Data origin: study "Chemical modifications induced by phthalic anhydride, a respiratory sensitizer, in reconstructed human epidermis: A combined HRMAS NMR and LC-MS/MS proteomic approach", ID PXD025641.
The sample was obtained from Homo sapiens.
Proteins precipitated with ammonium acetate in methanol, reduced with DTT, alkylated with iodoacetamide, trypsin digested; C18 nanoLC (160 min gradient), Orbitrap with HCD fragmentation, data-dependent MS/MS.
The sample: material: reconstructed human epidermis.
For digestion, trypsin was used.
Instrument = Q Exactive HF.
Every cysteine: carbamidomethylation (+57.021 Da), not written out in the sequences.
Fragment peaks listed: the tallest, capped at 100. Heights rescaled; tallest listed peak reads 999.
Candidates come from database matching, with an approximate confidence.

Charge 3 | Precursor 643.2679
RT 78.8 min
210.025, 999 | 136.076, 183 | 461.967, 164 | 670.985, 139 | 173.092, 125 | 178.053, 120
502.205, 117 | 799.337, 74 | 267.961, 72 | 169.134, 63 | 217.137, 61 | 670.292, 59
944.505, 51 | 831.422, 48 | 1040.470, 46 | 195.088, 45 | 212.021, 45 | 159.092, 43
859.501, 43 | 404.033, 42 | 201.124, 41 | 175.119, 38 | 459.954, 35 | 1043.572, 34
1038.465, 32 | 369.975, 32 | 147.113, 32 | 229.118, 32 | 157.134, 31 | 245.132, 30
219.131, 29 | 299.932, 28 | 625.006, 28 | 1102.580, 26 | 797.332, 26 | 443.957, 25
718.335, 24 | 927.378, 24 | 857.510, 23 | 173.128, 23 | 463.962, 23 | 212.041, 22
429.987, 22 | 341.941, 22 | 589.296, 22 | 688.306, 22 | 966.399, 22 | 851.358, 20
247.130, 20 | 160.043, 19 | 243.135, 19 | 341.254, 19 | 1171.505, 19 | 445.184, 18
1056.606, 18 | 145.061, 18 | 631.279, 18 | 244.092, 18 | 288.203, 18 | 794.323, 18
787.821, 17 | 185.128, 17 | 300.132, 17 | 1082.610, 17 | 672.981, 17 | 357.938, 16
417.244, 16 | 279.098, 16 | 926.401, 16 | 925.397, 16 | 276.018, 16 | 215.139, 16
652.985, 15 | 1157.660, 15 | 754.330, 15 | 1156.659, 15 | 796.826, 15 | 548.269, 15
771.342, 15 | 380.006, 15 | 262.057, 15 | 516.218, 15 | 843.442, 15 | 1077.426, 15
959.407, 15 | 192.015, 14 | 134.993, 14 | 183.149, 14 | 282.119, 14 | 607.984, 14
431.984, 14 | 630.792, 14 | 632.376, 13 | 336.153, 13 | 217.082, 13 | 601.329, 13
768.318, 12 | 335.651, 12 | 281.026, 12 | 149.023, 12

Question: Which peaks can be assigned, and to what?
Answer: immonium Y 136.08 | y2 173.09 | b2 195.09 | b3 282.12 | b6++ 300.13 | b7++ 335.65 | y3 336.15 | b4 445.18 | b5 502.21 | y6 631.28 | b7 670.29 | y7 688.31 | b14++ 768.32 | a8 771.34 | b15-H2O++ 787.82 | b15++ 796.83 | b15++ iso1 797.33 | b8 799.34 | y8 851.36 | y9 966.40 | b10 1077.43

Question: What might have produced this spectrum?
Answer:
* HGSYGPAEYDYGHTGYGP (0.99)

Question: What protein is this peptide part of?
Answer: Filaggrin-2 (FLG2, Q5D862), residues 2346 to 2363.

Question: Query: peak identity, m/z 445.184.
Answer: That's b4 at m/z 445.184, in other words the first 4 residues (HGSY), charge 1+.

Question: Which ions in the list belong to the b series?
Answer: b2, b3, b4, b5, b6, b7, b8, b10, b14 and b15.

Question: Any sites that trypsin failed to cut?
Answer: The peptide contains none.